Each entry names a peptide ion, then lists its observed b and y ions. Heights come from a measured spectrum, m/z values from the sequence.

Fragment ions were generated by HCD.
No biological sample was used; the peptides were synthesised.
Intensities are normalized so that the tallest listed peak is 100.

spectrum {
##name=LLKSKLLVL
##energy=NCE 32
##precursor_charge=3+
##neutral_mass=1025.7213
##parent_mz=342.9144
m/z	intensity	Annotation
796.565	5	b7+
683.481	31	b6+
570.397	46	b5+
442.302	21	b4+
398.786	2	b7++
355.270	41	b3+
342.244	6	b6++
285.702	1	b5++
231.170	5	y2+
227.175	20	b2+
132.102	100	y1+
}

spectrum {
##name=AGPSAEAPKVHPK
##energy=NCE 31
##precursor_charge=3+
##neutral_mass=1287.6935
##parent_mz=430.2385
m/z	intensity	Annotation
1063.589	8	y10+
976.557	6	y9+
905.520	10	y8+
776.478	15	y7+
705.441	37	y6+
609.336	19	y12++
608.388	6	y5+
580.825	33	y11++
532.298	100	y10++
488.782	25	y9++
480.293	7	y4+
453.264	9	y8++
388.742	13	y7++
381.224	7	y3+
353.224	12	y6++
244.166	59	y2+
147.113	5	y1+
129.066	20	b2+
}

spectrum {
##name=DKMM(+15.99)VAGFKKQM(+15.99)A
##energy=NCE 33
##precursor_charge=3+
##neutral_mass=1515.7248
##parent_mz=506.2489
m/z	intensity	Annotation
995.534	12	y9+
896.466	28	y8+
825.429	47	y7+
768.407	9	y6+
749.332	9	b7+
701.356	6	y12++
692.311	5	b6+
640.828	8	b11++
637.309	100	y11++
621.339	22	y5+
621.273	28	b5+
576.799	5	b10++
571.788	38	y10++
522.205	56	b4+
498.271	31	y9++
493.244	39	y4+
448.737	34	y8++
413.218	30	y7++
384.707	11	y6++
375.170	31	b3+
365.149	11	y3+
346.659	5	b6++
311.173	8	y5++
311.140	6	b5++
261.606	16	b4++
244.129	53	b2+
237.090	20	y2+
}

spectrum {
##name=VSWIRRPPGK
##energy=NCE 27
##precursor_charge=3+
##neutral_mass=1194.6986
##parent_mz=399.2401
m/z	intensity	Annotation
548.822	100	y9++
525.304	3	b9++
505.306	16	y8++
496.793	2	b8++
412.267	1	y7++
399.740	2	b6++
398.240	1	y4+
187.108	2	b2+
}

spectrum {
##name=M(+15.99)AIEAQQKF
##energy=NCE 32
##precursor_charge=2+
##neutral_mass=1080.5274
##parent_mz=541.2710
m/z	intensity	Annotation
934.499	25	y8+
863.462	74	y7+
750.378	96	y6+
660.302	9	b6+
621.336	52	y5+
550.298	11	y4+
461.206	17	b4+
432.235	5	y7++
422.240	21	y3+
332.164	100	b3+
294.181	49	y2+
219.080	90	b2+
166.086	21	y1+
}

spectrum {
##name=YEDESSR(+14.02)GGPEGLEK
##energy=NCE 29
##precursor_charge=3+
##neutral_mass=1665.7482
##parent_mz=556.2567
m/z	intensity	Annotation
786.399	1	y8+
752.350	46	y14++
687.828	100	y13++
672.356	1	y6+
630.315	14	y12++
565.794	11	y11++
522.278	2	y10++
446.261	3	y4+
408.140	2	b3+
293.113	12	b2+
276.155	3	y2+
147.113	4	y1+
}

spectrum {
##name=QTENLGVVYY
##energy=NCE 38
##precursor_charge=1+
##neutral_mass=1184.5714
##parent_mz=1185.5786
m/z	intensity	Annotation
742.373	5	b7+
643.305	18	b6+
586.283	7	b5+
473.199	29	b4+
359.156	36	b3+
345.145	100	y2+
230.114	70	b2+
182.081	5	y1+
}

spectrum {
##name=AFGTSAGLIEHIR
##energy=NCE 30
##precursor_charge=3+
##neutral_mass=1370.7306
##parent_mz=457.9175
m/z	intensity	Annotation
995.563	29	y9+
908.531	35	y8+
837.494	100	y7+
780.473	25	y6+
667.389	85	y5+
577.320	43	y11++
554.305	75	y4+
548.809	13	y10++
498.285	39	y9++
454.769	25	y8++
425.262	35	y3+
419.251	25	y7++
390.740	8	y6++
334.198	11	y5++
288.203	21	y2+
276.134	7	b3+
219.113	29	b2+
213.135	2	y3++
175.119	23	y1+
}

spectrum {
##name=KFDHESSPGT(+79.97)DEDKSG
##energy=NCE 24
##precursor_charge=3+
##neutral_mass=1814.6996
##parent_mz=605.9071
m/z	intensity	Annotation
1159.415	4	y11+
1072.383	3	y10+
985.351	13	y9+
888.298	8	y8+
844.310	13	y15++
831.363	51	b7+
827.325	13	b14++
763.278	8	b13++
744.331	6	b6+
705.764	7	b12++
657.299	10	b5+
650.263	11	y6+
641.243	7	b11++
536.695	10	y10++
535.236	17	y5+
528.257	10	b4+
493.179	100	y9++
464.712	8	b8++
416.185	21	b7++
406.193	5	y4+
372.669	11	b6++
329.153	6	b5++
291.166	3	y3+
163.071	7	y2+
}

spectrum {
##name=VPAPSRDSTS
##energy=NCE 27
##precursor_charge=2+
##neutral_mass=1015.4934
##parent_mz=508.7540
m/z	intensity	Annotation
917.432	15	y9+
820.380	33	y8+
749.342	57	y7+
652.290	3	y6+
459.220	100	y9++
456.233	3	b9++
410.693	7	y8++
375.175	16	y7++
268.166	13	b3+
197.128	17	b2+
106.050	1	y1+
}

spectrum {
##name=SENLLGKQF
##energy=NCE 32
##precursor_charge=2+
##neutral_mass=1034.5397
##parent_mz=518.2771
m/z	intensity	Annotation
870.468	18	b8+
819.472	25	y7+
742.409	4	b7+
705.429	16	y6+
614.314	3	b6+
592.345	74	y5+
557.293	11	b5+
479.261	82	y4+
444.209	41	b4+
422.240	21	y3+
410.240	4	y7++
331.125	100	b3+
294.145	42	y2+
217.082	97	b2+
166.086	47	y1+
}

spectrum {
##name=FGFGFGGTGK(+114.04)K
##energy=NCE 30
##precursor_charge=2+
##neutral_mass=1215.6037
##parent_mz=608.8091
m/z	intensity	Annotation
1069.542	26	y10+
1012.521	16	y9+
865.453	90	y8+
808.431	41	y7+
661.363	100	y6+
604.341	23	y5+
547.320	10	y4+
535.275	10	y10++
506.764	22	y9++
446.272	9	y3+
433.230	4	y8++
409.187	18	b4+
404.719	8	y7++
352.166	12	b3+
205.097	31	b2+
147.113	28	y1+
}

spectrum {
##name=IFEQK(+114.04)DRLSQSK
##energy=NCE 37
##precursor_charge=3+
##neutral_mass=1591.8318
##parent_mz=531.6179
m/z	intensity	Annotation
1332.687	3	y10+
1203.644	15	y9+
1075.585	32	y8+
1031.527	5	b7+
833.448	32	y7+
740.381	100	y11++
723.870	1	b11++
718.421	28	y6+
666.847	96	y10++
602.326	43	y9++
562.320	10	y5+
538.296	24	y8++
516.267	1	b7++
449.235	26	y4+
417.227	4	y7++
390.202	3	b3+
362.203	12	y3+
359.714	3	y6++
261.160	24	b2+
234.145	74	y2+
147.113	33	y1+
}